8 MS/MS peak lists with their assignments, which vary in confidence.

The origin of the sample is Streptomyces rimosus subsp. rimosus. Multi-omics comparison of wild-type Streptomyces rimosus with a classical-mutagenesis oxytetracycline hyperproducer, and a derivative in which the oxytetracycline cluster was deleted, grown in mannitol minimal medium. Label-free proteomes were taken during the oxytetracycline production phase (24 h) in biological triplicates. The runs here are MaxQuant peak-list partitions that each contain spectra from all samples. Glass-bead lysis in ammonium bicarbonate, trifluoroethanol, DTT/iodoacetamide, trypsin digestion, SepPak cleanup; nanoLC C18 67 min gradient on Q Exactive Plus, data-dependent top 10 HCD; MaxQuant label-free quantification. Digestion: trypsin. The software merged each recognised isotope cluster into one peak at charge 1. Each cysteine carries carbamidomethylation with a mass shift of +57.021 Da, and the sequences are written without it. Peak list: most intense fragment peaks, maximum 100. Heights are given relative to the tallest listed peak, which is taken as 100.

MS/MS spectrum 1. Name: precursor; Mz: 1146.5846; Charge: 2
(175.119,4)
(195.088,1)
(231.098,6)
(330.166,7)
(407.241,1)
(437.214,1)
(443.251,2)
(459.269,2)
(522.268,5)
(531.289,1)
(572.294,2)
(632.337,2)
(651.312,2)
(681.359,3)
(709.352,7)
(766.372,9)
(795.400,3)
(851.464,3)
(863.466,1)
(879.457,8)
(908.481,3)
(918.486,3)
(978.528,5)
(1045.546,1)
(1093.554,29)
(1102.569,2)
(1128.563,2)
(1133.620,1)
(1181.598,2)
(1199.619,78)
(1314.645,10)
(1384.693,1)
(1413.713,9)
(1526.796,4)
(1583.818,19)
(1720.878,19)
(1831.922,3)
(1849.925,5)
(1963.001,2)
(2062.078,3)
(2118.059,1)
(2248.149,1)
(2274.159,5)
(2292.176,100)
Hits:
1. TEVIEHGIVDPGHLYTGAVER (prob. 0.99)
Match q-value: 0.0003
Taxon: Streptomyces rimosus
Peak assignments: 175.119 [y1+]; 195.088 [int HG]; 231.098 [b2+]; 330.166 [b3+]; 407.241 [int HGIV]; 437.214 [int IEHG]; 443.251 [b4+]; 531.289 [y5+]; 572.294 [b5+]; 632.337 [y6+]; 681.359 [a6+]; 709.352 [b6+]; 766.372 [b7+]; 795.400 [y7+]; 851.464 [a8+]; 879.457 [b8+]; 908.481 [y8+]; 978.528 [b9+]; 1045.546 [y9+]; 1093.554 [b10+]; 1102.569 [y10+]; 1181.598 [y11-H2O+]; 1199.619 [y11+]; 1314.645 [y12+]; 1384.693 [b13+]; 1413.713 [y13+]; 1526.796 [y14+]; 1583.818 [y15+]; 1720.878 [y16+]; 1831.922 [y17-H2O+]; 1849.925 [y17+]; 1963.001 [y18+]; 2062.078 [y19+]; 2118.059 [b20+]; 2292.176 [p+]

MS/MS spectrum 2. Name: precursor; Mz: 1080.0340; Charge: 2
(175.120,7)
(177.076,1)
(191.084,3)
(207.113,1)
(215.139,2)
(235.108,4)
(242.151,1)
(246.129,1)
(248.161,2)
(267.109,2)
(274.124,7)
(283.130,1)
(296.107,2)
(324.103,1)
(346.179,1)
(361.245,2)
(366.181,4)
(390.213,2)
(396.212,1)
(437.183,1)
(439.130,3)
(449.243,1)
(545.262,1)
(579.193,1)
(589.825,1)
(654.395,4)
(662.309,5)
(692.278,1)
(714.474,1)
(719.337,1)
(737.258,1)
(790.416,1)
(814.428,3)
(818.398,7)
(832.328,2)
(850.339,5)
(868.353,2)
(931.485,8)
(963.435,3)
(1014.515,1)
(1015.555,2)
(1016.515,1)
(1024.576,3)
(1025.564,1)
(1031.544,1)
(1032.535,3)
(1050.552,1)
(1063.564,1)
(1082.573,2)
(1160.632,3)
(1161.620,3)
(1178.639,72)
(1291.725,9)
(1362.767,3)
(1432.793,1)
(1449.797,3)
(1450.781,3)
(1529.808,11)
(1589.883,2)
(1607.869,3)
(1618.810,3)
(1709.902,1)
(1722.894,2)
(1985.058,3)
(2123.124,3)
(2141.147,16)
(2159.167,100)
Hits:
1. LCYDGTSALPGPLCHGVITK (prob. 0.99)
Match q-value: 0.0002
Taxon: Streptomyces rimosus
Peak assignments: 246.129 [a2+]; 248.161 [y2+]; 274.124 [b2+]; 361.245 [y3+]; 437.183 [b3+]; 439.130 [int CYD]; 589.825 [y11++]; 654.395 [y6+]; 662.309 [int PGPLCH]; 692.278 [b6-H2O+]; 814.428 [y7+]; 850.339 [b8-H2O+]; 868.353 [b8+]; 963.435 [b9-H2O+]; 1024.576 [y9+]; 1063.564 [y10-H2O+]; 1160.632 [y11-H2O+]; 1161.620 [y11-NH3+]; 1178.639 [y11+]; 1291.725 [y12+]; 1362.767 [y13+]; 1449.797 [y14+]; 1607.869 [y16+]; 1722.894 [y17+]

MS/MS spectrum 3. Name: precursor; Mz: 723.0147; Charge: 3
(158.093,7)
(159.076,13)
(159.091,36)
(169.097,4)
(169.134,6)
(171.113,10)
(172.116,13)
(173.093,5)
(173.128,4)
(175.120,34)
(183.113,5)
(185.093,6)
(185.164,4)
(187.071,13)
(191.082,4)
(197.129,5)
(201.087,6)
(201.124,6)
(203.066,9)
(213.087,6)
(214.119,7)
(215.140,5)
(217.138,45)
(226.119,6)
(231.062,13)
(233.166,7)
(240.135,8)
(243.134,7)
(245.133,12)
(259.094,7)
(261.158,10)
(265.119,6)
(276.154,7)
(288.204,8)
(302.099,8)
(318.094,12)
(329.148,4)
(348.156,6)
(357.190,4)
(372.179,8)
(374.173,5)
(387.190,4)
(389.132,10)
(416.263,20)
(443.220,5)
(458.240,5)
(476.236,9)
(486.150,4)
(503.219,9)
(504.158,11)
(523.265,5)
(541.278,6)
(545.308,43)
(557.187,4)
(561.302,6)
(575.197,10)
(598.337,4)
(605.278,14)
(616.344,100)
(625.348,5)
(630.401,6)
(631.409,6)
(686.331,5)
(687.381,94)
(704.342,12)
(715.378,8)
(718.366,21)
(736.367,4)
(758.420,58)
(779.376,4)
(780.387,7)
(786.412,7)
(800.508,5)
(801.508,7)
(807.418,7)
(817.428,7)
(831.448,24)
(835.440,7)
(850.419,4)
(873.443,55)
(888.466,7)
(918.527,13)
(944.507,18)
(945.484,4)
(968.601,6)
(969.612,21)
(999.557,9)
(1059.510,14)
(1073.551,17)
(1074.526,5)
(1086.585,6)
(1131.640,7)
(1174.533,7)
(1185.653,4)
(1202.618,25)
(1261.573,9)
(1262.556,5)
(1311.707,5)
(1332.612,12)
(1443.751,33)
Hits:
1. VAWTTYLASDDADAAAEQIR (prob. 0.99)
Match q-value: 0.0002
Taxon: Streptomyces rimosus
Peak assignments: 158.093 [y1-NH3+]; 159.076 [int AS]; 159.091 [imm(W)]; 171.113 [b2+]; 173.093 [int AE-CO]; 175.120 [y1+]; 187.071 [int DA]; 201.087 [int AE]; 203.066 [int SD]; 214.119 [int AAA]; 231.062 [int DD]; 265.119 [int TY]; 288.204 [y2+]; 302.099 [int DDA]; 318.094 [int SDD]; 329.148 [int AEQ]; 357.190 [b3+]; 387.190 [int LASD]; 389.132 [int ASDD]; 416.263 [y3+]; 458.240 [b4+]; 541.278 [b5-H2O+]; 545.308 [y4+]; 598.337 [y5-H2O+]; 616.344 [y5+]; 687.381 [y6+]; 704.342 [b6-H2O+]; 758.420 [y7+]; 817.428 [b7-H2O+]; 835.440 [b7+]; 873.443 [y8+]; 888.466 [b8-H2O+]; 1059.510 [y10+]; 1174.533 [y11+]; 1261.573 [y12+]; 1332.612 [y13+]

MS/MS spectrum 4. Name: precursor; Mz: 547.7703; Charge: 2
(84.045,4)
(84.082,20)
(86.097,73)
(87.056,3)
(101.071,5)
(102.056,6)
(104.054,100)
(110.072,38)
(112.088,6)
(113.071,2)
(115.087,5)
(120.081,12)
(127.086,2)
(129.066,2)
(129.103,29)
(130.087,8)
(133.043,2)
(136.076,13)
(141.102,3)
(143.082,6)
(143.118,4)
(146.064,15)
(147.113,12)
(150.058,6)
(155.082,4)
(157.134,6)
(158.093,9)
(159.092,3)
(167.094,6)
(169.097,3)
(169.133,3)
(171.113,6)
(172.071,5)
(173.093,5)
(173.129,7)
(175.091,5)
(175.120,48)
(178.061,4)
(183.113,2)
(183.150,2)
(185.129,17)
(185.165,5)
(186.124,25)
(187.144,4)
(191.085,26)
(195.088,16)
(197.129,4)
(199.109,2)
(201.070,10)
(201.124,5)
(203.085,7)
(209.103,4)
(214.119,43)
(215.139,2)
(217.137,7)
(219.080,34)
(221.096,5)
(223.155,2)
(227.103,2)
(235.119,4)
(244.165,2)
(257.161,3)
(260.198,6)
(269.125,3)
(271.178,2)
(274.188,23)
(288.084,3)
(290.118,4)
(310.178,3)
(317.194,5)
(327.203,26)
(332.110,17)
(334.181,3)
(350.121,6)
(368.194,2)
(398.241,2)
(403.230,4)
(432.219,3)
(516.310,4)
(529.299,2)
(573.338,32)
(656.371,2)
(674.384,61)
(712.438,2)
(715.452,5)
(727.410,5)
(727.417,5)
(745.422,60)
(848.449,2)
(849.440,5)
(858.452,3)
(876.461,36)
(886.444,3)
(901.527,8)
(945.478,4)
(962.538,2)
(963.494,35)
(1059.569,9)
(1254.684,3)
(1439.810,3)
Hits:
1. MSMATGLEVR (prob. 0.99)
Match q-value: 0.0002
Taxon: Streptomyces rimosus
Peak assignments: 84.045 [imm(E-H2O)]; 86.097 [imm(L/I)]; 102.056 [imm(E)]; 104.054 [imm(M)]; 112.088 [imm(R-NH3)]; 143.118 [int GL-CO]; 155.082 [int AT-H2O]; 158.093 [y1-NH3+]; 171.113 [int GL]; 173.093 [int AT]; 175.091 [int MA-CO]; 175.120 [y1+]; 191.085 [a2+]; 201.070 [b2-H2O+]; 203.085 [int MA]; 219.080 [b2+]; 257.161 [y2-NH3+]; 274.188 [y2+]; 290.118 [int SMA]; 332.110 [b3-H2O+]; 350.121 [b3+]; 403.230 [y3+]; 516.310 [y4+]; 573.338 [y5+]; 656.371 [y6-H2O+]; 674.384 [y6+]; 727.410 [y7-H2O+]; 745.422 [y7+]; 858.452 [y8-H2O+]; 876.461 [y8+]; 945.478 [y9-H2O+]; 963.494 [y9+]

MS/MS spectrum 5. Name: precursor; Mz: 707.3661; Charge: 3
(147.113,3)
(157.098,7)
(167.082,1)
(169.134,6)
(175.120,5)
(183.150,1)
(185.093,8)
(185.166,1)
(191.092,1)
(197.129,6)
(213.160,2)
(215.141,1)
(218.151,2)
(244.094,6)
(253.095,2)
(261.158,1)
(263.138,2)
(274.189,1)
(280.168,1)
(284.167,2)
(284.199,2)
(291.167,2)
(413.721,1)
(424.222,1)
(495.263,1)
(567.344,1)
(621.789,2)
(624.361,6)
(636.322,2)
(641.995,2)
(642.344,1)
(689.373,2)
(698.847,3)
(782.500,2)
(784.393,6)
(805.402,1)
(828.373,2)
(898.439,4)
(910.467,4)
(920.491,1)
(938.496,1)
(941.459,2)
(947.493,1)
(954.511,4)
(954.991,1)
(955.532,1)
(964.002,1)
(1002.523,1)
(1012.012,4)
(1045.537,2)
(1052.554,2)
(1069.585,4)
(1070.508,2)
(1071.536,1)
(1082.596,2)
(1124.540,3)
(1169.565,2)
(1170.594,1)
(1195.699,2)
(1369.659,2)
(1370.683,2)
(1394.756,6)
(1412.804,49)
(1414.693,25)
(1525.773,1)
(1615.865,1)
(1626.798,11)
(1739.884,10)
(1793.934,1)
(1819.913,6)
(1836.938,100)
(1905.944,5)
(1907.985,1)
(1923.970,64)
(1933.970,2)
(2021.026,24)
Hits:
1. VPSPLTRPTCLNCGGHVVR (prob. 0.99)
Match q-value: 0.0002
Taxon: Streptomyces rimosus
Peak assignments: 157.098 [int PS-CO]; 167.082 [int PS-H2O]; 169.134 [a2+]; 175.120 [y1+]; 185.093 [int PS]; 197.129 [b2+]; 215.141 [int LT]; 274.189 [y2+]; 567.344 [y5+]; 624.361 [y6+]; 641.995 [y17+++]; 784.393 [y7+]; 805.402 [y14-NH3++]; 898.439 [y8+]; 910.467 [y16-NH3++]; 1369.659 [y12+]; 1525.773 [y13+]; 1626.798 [y14+]; 1739.884 [y15+]; 1819.913 [y16-NH3+]; 1836.938 [y16+]; 1905.944 [y17-H2O+]; 1923.970 [y17+]; 2021.026 [y18+]

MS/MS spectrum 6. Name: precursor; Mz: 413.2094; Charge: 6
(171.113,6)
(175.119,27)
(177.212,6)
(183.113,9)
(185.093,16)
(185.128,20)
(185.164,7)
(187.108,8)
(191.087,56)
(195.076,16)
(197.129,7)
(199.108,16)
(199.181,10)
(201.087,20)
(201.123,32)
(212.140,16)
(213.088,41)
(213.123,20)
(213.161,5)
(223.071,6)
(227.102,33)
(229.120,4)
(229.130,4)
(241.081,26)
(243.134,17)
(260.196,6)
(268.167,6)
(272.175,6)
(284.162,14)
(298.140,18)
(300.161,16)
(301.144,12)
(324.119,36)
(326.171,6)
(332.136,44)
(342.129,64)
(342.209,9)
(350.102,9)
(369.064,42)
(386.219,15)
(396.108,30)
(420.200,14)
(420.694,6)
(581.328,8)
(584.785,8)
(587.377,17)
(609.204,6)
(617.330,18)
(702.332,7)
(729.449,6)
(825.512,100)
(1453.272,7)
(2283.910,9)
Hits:
1. LLDVHHYTVDIDLTHGADHFR (prob. 0.90)
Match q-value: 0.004
Taxon: Streptomyces rimosus
Peak assignments: 175.119 [y1+]; 199.181 [a2+]; 342.209 [b3+]; 420.200 [y7++]; 584.785 [y10++]; 702.332 [y6+]

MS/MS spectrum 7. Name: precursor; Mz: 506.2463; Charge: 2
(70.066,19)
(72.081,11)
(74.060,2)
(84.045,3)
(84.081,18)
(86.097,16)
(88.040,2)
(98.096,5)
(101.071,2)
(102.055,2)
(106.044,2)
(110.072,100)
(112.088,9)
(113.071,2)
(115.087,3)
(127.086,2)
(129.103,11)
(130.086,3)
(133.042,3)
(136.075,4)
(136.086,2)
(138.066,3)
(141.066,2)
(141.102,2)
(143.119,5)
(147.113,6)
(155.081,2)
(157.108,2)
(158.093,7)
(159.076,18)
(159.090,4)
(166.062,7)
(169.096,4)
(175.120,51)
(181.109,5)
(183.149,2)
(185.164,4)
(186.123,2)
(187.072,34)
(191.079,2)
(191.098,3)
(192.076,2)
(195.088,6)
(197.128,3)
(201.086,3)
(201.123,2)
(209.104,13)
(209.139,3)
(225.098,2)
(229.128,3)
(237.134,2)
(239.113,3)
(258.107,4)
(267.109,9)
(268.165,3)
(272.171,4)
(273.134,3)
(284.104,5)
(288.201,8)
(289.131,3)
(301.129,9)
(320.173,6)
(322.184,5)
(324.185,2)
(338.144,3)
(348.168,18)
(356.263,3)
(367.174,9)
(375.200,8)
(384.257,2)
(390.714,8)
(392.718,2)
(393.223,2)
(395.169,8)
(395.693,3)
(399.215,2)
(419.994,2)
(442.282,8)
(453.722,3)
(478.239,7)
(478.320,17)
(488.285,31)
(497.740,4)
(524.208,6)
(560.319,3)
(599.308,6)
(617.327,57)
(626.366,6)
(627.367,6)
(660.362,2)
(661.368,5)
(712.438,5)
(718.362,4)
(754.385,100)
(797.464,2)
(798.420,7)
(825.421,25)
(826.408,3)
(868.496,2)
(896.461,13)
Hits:
1. DAAHELAER (prob. 0.99)
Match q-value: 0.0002
Taxon: Streptomyces rimosus
Peak assignments: 84.045 [imm(E-H2O)]; 86.097 [imm(L/I)]; 88.040 [a1+]; 102.055 [imm(E)]; 110.072 [imm(H)]; 112.088 [imm(R-NH3)]; 157.108 [y1-H2O+]; 158.093 [y1-NH3+]; 159.076 [a2+]; 175.120 [y1+]; 181.109 [int AH-CO]; 187.072 [b2+]; 201.086 [int AE]; 209.104 [int AH]; 239.113 [int HE-CO]; 258.107 [b3+]; 267.109 [int HE]; 338.144 [int AHE]; 367.174 [a4+]; 375.200 [y3+]; 395.169 [b4+]; 488.285 [y4+]; 497.740 [p-NH3++]; 524.208 [b5+]; 617.327 [y5+]; 754.385 [y6+]; 825.421 [y7+]; 896.461 [y8+]

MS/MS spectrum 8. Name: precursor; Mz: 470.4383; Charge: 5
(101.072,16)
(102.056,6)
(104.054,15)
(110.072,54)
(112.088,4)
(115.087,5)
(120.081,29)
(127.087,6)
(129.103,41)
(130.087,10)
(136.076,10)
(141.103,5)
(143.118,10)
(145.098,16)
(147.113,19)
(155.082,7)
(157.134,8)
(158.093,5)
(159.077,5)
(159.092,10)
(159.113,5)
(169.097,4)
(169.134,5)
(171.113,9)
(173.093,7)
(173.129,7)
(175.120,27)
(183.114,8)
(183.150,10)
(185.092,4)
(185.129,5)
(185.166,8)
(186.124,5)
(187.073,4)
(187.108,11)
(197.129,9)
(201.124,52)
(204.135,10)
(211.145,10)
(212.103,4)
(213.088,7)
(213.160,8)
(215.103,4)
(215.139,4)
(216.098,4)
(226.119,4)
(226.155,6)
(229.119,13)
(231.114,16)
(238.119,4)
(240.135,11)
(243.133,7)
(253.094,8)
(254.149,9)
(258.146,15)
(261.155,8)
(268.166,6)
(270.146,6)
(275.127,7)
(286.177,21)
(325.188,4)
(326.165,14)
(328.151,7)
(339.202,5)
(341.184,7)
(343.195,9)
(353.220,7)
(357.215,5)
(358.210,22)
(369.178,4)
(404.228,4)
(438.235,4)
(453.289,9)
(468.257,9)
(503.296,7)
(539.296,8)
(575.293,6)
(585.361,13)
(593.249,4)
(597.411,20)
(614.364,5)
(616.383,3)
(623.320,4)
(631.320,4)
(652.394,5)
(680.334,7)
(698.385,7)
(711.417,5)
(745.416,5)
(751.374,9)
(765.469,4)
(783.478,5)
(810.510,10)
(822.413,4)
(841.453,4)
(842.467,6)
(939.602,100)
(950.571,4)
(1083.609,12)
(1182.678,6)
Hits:
1. TAVRPDPDAVTDHDLGIHGYAK (prob. 0.60)
Peak assignments: 110.072 [imm(H)]; 112.088 [imm(R-NH3)]; 129.103 [y1-H2O+]; 130.087 [y1-NH3+]; 136.076 [imm(Y)]; 145.098 [a2+]; 147.113 [y1+]; 155.082 [b2-H2O+]; 173.093 [b2+]; 201.124 [y2-NH3+]; 254.149 [b3-H2O+]; 438.235 [y4+]; 575.293 [y5+]; 623.320 [b6-NH3+]; 841.453 [y8-NH3+]